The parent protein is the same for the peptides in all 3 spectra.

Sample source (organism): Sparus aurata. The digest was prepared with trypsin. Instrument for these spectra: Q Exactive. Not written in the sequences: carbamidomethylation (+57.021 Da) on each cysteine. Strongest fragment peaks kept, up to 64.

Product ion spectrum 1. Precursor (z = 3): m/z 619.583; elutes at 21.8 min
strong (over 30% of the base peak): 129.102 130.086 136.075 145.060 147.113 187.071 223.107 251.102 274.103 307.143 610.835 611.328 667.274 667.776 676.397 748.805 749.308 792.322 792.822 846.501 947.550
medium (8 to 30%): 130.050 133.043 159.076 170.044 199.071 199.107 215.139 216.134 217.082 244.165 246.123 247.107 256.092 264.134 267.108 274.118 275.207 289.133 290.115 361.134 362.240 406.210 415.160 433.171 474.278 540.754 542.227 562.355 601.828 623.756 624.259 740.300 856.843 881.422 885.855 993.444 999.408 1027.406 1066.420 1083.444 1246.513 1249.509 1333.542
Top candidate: SGESYSYNCRSCVCK [99%]
Ion assignments: 147.113 (y1+ +K), 307.143 (y2+ +C), 406.210 (y3+ +V), 1083.444 (y8+), 542.227 (y8++), 1246.513 (y9+ +Y), 623.756 (y9++), 1333.542 (y10+ +S), 667.274 (y10++), 748.805 (y11++ +Y), 792.322 (y12++ +S), 856.843 (y13++ +E), 145.060 (b2+ +SG), 274.103 (b3+ +E), 361.134 (b4+ +S), 129.102 (y1-H2O+), 130.086 (y1-NH3+), 289.133 (y2-H2O+), 290.115 (y2-NH3+), 1066.420 (y8-NH3+), 256.092 (b3-H2O+), 133.043 (immonium C(cam)), 136.075 (immonium Y), 624.259 (y9++ isotope), 667.776 (y10++ isotope), 749.308 (y11++ isotope), 792.822 (y12++ isotope)

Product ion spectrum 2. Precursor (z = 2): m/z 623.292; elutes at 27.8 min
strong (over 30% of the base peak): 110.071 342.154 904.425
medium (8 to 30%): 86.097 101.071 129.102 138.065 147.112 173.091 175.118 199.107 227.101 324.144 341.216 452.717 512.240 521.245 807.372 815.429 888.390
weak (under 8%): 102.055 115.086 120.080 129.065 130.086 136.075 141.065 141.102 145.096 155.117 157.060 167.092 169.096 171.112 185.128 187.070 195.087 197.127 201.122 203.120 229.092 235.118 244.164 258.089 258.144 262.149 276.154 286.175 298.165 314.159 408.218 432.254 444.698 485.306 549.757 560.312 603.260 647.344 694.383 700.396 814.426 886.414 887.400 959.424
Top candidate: FGHPCSQGISR [99%]
Ion assignments: 175.118 (y1+ +R), 262.149 (y2+ +S), 432.254 (y4+ +GI), 560.312 (y5+ +Q), 647.344 (y6+ +S), 807.372 (y7+ +C), 904.425 (y8+ +P), 452.717 (y8++), 521.245 (y9++ +H), 549.757 (y10++ +G), 342.154 (b3+ +FGH), 886.414 (y8-H2O+), 887.400 (y8-NH3+), 512.240 (y9-H2O++), 324.144 (b3-H2O+), 314.159 (a3+), 167.092 (internal GH-CO), 171.112 (internal GI), 195.087 (internal GH), 201.122 (internal IS), 235.118 (internal HP), 258.089 (internal PC), 258.144 (internal GIS), 86.097 (immonium L/I), 101.071 (immonium Q), 110.071 (immonium H), 120.080 (immonium F)

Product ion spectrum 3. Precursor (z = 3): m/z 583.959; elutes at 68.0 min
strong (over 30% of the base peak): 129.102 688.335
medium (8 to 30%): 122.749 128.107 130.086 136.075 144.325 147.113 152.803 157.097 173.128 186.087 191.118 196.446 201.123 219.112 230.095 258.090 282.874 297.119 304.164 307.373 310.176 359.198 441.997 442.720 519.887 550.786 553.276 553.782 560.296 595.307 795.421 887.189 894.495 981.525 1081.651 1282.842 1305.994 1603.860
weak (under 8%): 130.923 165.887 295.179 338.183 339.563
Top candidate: GVFAPCHSVISPSTYK [99%]
Ion assignments: 147.113 (y1+ +K), 310.176 (y2+ +Y), 595.307 (y5+ +PST), 795.421 (y7+ +IS), 894.495 (y8+ +V), 981.525 (y9+ +S), 688.335 (y12++ +PCH), 157.097 (b2+ +GV), 304.164 (b3+ +F), 130.086 (y1-NH3+), 550.786 (y10-H2O++), 129.102 (a2+), 173.128 (internal IS-CO), 191.118 (internal FA-CO), 201.123 (internal IS), 219.112 (internal FA), 230.095 (internal PC-CO), 258.090 (internal PC), 136.075 (immonium Y)

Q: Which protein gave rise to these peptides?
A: VWFD domain-containing protein (A0A671UB16).

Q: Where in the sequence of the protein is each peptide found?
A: SGESYSYNCRSCVCK (304-318), FGHPCSQGISR (495-505), GVFAPCHSVISPSTYK (521-536).

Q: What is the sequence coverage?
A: The coverage comes to 42 of 1468 residues, or 3%.